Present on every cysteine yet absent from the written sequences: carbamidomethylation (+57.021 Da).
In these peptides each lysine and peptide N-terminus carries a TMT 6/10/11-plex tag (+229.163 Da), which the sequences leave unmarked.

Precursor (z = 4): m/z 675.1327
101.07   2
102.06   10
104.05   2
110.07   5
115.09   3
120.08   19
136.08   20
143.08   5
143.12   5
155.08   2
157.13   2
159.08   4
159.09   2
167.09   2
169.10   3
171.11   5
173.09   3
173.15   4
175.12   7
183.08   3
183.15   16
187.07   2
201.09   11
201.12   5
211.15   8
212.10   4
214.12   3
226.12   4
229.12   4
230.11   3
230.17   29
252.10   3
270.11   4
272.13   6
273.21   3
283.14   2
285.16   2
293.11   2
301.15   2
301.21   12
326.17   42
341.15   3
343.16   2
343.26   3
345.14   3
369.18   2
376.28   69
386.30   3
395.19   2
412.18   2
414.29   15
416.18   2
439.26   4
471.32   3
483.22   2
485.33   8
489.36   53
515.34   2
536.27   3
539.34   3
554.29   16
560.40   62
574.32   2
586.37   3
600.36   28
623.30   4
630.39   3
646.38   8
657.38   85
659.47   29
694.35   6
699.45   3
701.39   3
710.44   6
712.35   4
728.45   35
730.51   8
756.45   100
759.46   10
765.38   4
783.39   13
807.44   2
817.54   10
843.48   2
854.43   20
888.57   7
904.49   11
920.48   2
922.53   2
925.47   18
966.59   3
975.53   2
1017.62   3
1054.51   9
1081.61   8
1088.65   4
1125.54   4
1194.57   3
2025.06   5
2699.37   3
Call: AIADGVPLDLDSAAAAEASAVALK - firm
Formula: C113[13C]8H203N27[15N]2O39; Calculated mass: 2696.5002 Da; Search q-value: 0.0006; Source protein: DNA gyrase subunit B (gyrB, Q0KFR6); Taxon: Cupriavidus necator
Peak labels: 756.45 b6; 657.38 b5; 376.28 y1; 560.40 y3; 489.36 y2; 326.17 internal PLD; 728.45 a6; 659.47 y4; 230.17 intact tag; 600.36 b4; 183.15 internal PL-CO; 554.29 internal PLDLD; 414.29 b2; 301.21 b1; 201.09 internal AE; 817.54 y6; 102.06 imm E; 485.33 b3; 211.15 internal PL; 730.51 y5; 1081.61 b9; 888.57 y7; 272.13 internal DGV; 143.08 internal AA; 201.12 internal LD-CO; 143.12 internal AV-CO; 171.11 internal AV; 439.26 internal PLDL; 159.08 internal SA; 1088.65 y9; 229.12 internal LD; 212.10 internal SAA-H2O; 1017.62 y8; 966.59 b8; 273.21 a1; 173.09 internal AE-CO; 214.12 internal AAA; 230.11 internal SAA; 345.14 internal DSAA; 183.08 internal AE-H2O; 386.30 a2; 115.09 internal AA-CO; 343.16 internal ADGV; 369.18 internal DGVP; 301.15 internal SAAA; 285.16 internal AAAA; 187.07 internal AD

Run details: The sample analysed here came from Cupriavidus necator H16. Experimental condition: strain: H16; material: cells. Protein digestion was performed with trypsin. Spectrometer: Q Exactive. Charge deconvolution was applied to those fragments whose charge was readable.